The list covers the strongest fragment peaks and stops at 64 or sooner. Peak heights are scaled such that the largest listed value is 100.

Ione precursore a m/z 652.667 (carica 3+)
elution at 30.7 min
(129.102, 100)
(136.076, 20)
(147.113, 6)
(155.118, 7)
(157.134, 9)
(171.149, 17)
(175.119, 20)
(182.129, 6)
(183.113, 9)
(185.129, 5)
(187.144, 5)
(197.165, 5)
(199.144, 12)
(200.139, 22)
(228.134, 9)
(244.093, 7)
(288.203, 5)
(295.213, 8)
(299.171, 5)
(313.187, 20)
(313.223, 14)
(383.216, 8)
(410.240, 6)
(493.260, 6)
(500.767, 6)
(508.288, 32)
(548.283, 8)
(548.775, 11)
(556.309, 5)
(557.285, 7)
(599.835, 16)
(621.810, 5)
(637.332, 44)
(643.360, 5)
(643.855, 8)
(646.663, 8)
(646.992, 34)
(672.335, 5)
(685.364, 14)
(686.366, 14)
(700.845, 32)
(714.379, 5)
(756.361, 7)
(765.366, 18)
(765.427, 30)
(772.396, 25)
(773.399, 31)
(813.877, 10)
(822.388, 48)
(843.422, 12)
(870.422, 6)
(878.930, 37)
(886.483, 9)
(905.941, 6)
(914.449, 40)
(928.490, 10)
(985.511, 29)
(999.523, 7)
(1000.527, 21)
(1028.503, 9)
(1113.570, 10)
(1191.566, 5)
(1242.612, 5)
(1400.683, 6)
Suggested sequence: KAINEGTEQGYKEGYLR
How sure: confident
Could also be: none in contention
Mods: none
Backbone bonds with an ion: 15 of 16
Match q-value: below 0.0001
Source protein: Fumarate hydratase class I / tartrate dehydratase, alpha subunit (SMUL_1680, A0AA86ANP5)
Location: 91-107
Species: Sulfurospirillum multivorans
Neutral mass: 1954.979 Da
Peak annotations:
m/z 136.076: Imm-Y
m/z 157.134: internal AI-CO
m/z 175.119: y1
m/z 182.129: b2-H2O
m/z 183.113: b2-NH3
m/z 185.129: internal AI
m/z 200.139: b2
m/z 228.134: internal IN
m/z 244.093: internal NE
m/z 288.203: y2
m/z 295.213: b3-H2O
m/z 299.171: internal AIN
m/z 313.223: b3
m/z 383.216: y6++
m/z 410.240: b4-NH3
m/z 493.260: y8++
m/z 508.288: y4
m/z 548.283: y9-H2O++
m/z 548.775: y9-NH3++
m/z 556.309: b5
m/z 557.285: y9++
m/z 621.810: y10++
m/z 637.332: y5
m/z 646.663: parent-H2O+++
m/z 646.992: parent-NH3+++
m/z 672.335: y11++
m/z 700.845: y12++
m/z 714.379: b7
m/z 756.361: y13-H2O++
m/z 765.366: y13++
m/z 765.427: y6
m/z 813.877: y14-NH3++
m/z 822.388: y14++
m/z 843.422: b8
m/z 870.422: y15-NH3++
m/z 878.930: y15++
m/z 905.941: y16-NH3++
m/z 914.449: y16++
m/z 928.490: y7
m/z 985.511: y8
m/z 1028.503: b10
m/z 1113.570: y9
m/z 1191.566: b11
m/z 1242.612: y10
m/z 1400.683: y12

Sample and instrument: Organisms in this study: Sulfurospirillum multivorans and Sulfurospirillum cavolei NBRC 109482. Digestion enzyme: trypsin. MS/MS on Orbitrap Fusion, fragmentation by HCD.